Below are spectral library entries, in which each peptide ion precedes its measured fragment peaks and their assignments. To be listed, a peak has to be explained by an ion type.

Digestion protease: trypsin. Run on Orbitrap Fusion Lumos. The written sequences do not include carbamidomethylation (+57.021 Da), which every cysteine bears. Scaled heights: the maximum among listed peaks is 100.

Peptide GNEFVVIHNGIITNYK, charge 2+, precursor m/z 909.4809
110.0709 21 imm. H
120.0804 12 imm. F
129.1017 20 y1-H2O
130.0856 14 y1-NH3
136.0757 22 imm. Y
147.1128 26 y1
155.0446 15 b2-NH3
172.0714 62 b2
216.0976 14 int(TN)
244.0924 19 int(NE)
247.1423 13 int(FV)
252.1086 15 int(HN)
277.1171 16 int(EF)
284.0871 34 b3-NH3
285.1555 14 int(NGI)
301.1140 100 b3
309.1311 11 int(HNG)
310.1749 33 y2
350.2192 10 int(VIH)
391.1593 10 int(NEF)
407.1896 10 y3-NH3
422.2139 32 int(IHNG)
424.2212 20 y3
431.1551 29 b4-NH3
448.1784 41 b4
508.2420 12 y4-NH3
521.2831 11 y9-H2O(2+)
525.2641 48 y4
530.2148 21 b5-NH3
547.2502 31 b5
620.3433 10 y5-H2O
629.2927 13 b6-NH3
638.3472 34 y5
646.3170 10 b6
808.4591 26 y7
922.4901 46 y8
1042.5420 12 y9-NH3
1059.5565 85 y9
1067.5302 11 b10
1172.6317 49 y10
1180.6127 21 b11
1271.7035 21 y11
Probability correct: 99%

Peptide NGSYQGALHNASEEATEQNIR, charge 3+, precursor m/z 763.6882
110.0708 35 imm. H
136.0752 44 imm. Y
144.0762 20 a2
172.0716 33 b2
175.1183 18 y1
241.0926 31 b3-H2O
402.2474 18 y3
530.3034 25 y4
659.3434 37 y5
760.3960 54 y6
831.4274 100 y7
960.4708 67 y8
1089.5120 23 y9
1176.5487 74 y10
1247.5676 26 y11
1361.6345 63 y12
1498.6871 53 y13
1850.8657 68 y17-NH3
Probability correct: 99%